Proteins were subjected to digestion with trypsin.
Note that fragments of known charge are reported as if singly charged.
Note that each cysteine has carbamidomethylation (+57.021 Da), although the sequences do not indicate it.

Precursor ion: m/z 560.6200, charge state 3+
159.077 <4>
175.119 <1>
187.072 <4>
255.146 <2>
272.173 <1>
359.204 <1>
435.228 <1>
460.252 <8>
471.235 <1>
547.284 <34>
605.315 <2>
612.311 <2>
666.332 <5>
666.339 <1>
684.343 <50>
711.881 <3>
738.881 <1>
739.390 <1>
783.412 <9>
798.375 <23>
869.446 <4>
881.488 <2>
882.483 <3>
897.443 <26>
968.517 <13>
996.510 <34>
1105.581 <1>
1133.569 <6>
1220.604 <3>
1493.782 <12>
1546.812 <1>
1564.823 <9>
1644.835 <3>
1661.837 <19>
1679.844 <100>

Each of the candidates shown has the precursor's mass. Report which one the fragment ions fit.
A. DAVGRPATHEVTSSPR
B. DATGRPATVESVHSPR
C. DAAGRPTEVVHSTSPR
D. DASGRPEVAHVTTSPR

Result: C, DAAGRPTEVVHSTSPR. Matched b and y ions: 8 for A, 8 for B, 19 for C and 8 for D.

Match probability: 99%
Fragment matches: 159.08 (a2), 175.12 (y1), 187.07 (b2), 255.15 (y2-NH3), 272.17 (y2), 359.20 (y3), 460.25 (y4), 471.24 (b5), 547.28 (y5), 605.32 (y11²⁺), 666.33 (y6-H2O), 684.34 (y6), 711.88 (y13²⁺), 738.88 (y14-NH3²⁺), 783.41 (y7), 798.38 (b8), 869.45 (a9), 882.48 (y8), 897.44 (b9), 968.52 (a10), 996.51 (b10), 1105.58 (a11), 1133.57 (b11), 1220.60 (b12), 1493.78 (y14), 1546.81 (y15-H2O), 1564.82 (y15), 1679.84 (parent)